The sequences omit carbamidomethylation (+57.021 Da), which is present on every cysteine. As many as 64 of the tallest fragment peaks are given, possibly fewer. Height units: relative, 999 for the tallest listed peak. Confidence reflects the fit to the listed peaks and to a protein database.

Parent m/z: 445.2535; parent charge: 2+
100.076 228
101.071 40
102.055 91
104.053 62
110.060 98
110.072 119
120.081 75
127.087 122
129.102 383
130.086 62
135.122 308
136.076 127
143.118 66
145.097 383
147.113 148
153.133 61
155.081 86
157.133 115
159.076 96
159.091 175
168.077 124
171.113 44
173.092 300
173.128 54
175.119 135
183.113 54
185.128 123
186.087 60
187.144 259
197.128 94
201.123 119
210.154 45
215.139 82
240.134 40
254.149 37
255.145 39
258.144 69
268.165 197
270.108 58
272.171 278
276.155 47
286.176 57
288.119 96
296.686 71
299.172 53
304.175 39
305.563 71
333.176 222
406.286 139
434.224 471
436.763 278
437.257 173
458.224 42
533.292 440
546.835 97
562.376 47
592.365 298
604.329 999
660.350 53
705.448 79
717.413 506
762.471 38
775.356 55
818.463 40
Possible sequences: {"ATIAVTGEK": 0.99}
PTMs: none | Chemical formula: C38H68N10O14 | Calculated mass: 888.4916 Da | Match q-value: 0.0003 | Organism: Mus musculus | Observed mass: 888.492 Da | Specificity: one end was not made by the enzyme | Order not fixed by the main ion series: none
Peak assignments: 147.11 is y1, 276.16 is y2, 333.18 is y3, 434.22 is y4, 533.29 is y5, 604.33 is y6, 717.41 is y7, 818.46 is y8, 173.09 is b2, 286.18 is b3, 129.10 is y1-18, 130.09 is y1-17, 258.14 is y2-18, 155.08 is b2-18, 268.17 is b3-18, 145.10 is a2, 143.12 is int AV-28, 157.13 is int IA-28, 159.08 is int TG, 171.11 is int AV, 173.13 is int VT-28, 183.11 is int VT-18, 185.13 is int IA, 187.14 is int TI-28, 197.13 is int TI-18, 201.12 is int VT, 215.14 is int TI, 270.11 is int TGE-18, 288.12 is int TGE, 102.06 is imm. E

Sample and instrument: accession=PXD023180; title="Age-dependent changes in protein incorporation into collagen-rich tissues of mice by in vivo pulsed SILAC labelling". Sample: Mus musculus. Recorded for this sample: treatment: pulsed SILAC heavy lysine diet. The protease used was trypsin. The experiment used HCD for fragmentation.